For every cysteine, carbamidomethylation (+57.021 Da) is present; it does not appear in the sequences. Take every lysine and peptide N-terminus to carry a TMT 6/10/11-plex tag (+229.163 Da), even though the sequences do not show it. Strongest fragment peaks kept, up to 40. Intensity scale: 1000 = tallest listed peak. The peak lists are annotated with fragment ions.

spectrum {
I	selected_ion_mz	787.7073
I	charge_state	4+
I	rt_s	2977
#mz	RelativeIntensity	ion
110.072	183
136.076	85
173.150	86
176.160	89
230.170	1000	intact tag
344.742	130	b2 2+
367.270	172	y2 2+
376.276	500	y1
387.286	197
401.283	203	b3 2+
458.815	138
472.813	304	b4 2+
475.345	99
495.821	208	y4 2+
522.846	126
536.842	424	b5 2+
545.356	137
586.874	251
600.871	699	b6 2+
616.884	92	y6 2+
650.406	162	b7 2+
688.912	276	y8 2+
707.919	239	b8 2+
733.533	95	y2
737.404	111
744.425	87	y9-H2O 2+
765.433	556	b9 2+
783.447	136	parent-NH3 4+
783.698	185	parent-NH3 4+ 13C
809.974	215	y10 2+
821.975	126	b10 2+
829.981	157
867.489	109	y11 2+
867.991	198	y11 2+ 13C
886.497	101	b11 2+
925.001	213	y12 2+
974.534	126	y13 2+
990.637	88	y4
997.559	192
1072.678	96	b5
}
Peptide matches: {"TKLE[+14.0157]QQVDDLEGSLEQEKK": "fairly high, 90%"}
Modifications: methylation on E4 | Calculated monoisotopic mass: 3146.7846 Da | Share of listed intensity explained: 78% | Backbone bonds with an ion: 14 of 18 | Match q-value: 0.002 | Observed mass: 3146.800 Da | Order taken from the database: T1-K2, G12-S13, L14-E15, Q16-E17

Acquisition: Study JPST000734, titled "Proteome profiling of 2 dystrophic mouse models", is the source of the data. Organism of origin: Mus musculus. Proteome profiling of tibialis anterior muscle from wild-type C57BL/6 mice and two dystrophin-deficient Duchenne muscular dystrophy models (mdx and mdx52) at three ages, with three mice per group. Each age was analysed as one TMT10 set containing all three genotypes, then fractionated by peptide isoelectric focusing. Experimental condition: strain: C57BL/6 background; material: tibialis anterior muscle; health: mixed: healthy and Duchenne muscular dystrophy models; multiplexed genotypes: wild type, mdx, mdx52 (3 mice each); fraction: IEF fraction 65. For digestion, trypsin was used. Tandem mass spectra were obtained on Q Exactive by means of HCD fragmentation.